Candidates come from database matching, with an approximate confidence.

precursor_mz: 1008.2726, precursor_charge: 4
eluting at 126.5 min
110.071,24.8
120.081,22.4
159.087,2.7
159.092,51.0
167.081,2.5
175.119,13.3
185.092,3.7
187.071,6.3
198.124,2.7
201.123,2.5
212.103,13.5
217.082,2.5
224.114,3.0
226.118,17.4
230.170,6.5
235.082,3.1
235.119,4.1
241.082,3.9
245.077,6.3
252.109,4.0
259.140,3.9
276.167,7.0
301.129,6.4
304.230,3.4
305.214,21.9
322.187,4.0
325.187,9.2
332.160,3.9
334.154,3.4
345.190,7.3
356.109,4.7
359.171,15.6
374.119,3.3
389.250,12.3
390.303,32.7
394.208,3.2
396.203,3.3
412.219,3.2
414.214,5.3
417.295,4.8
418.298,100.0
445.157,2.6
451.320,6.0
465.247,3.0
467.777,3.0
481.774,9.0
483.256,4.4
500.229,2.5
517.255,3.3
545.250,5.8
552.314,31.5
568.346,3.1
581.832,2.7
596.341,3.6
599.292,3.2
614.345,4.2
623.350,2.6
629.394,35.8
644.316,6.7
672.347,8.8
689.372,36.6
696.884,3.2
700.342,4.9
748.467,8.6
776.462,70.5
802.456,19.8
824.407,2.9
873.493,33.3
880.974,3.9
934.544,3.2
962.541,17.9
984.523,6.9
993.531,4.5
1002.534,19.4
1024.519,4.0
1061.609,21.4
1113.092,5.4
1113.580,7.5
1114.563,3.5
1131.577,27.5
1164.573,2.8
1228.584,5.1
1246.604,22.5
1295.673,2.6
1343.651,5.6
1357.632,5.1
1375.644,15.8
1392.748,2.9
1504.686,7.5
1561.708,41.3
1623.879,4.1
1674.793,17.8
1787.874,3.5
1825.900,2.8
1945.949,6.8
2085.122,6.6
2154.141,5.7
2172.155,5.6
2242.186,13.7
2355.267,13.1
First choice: [TMTpro]-IPNFWVTTFVNHPQVSALLGEEDEEALHYLTR - 99%
Modifications: a TMTpro tag on the N-terminus; Intensity explained: 86%; Backbone bonds with an ion: 25 of 31; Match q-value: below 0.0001; Residues the ladder does not order: P2-N3, T7-N11, P13-Q14
Annotated peaks: 110.071 is H immonium, 120.081 is F immonium, 159.092 is W immonium, 175.119 is y1, 187.071 is int. GE, 198.124 is int. PQ-CO, 201.123 is int. VT, 212.103 is int. PN, 217.082 is int. ED-CO, 224.114 is int. NH-CO, 226.118 is int. PQ, 235.119 is int. HP, 245.077 is int. ED, 252.109 is int. NH, 259.140 is y2-NH3, 276.167 is y2, 301.129 is int. HY, 305.214 is tag ion, 322.187 is int. ALH, 325.187 is int. PQV, 334.154 is int. FW, 345.190 is y5++, 356.109 is int. EED-H2O, 359.171 is int. PNF, 374.119 is int. EED, 389.250 is y3, 390.303 is a1, 412.219 is int. PQVS, 414.214 is int. LHY, 418.298 is b1, 445.157 is int. DEEA, 483.256 is int. PQVSA, 545.250 is int. PNFW, 552.314 is y4, 596.341 is int. PQVSAL, 629.394 is b3, 644.316 is int. PNFWV, 672.347 is y5-NH3, 689.372 is y5, 748.467 is a4, 776.462 is b4, 802.456 is y6, 873.493 is y7, 880.974 is b12++, 934.544 is a5, 962.541 is b5, 984.523 is y8-H2O, 993.531 is b14++, 1002.534 is y8, 1061.609 is b6, 1113.092 is b17-H2O++, 1131.577 is y9, 1228.584 is y10-H2O, 1246.604 is y10, 1357.632 is y11-H2O, 1375.644 is y11, 1392.748 is b22++, 1504.686 is y12, 1561.708 is y13, 1623.879 is b11, 1674.793 is y14, 1787.874 is y15, 1945.949 is y17, 2085.122 is b15, 2154.141 is b16-H2O, 2172.155 is b16

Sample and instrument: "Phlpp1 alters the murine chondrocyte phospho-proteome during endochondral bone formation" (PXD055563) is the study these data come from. Sample: Mus musculus. Conditions of this sample: material: chondrocytes; extract: total protein (unenriched); fraction: 06. The proteins had been digested by trypsin. Data were collected on Orbitrap Fusion Lumos.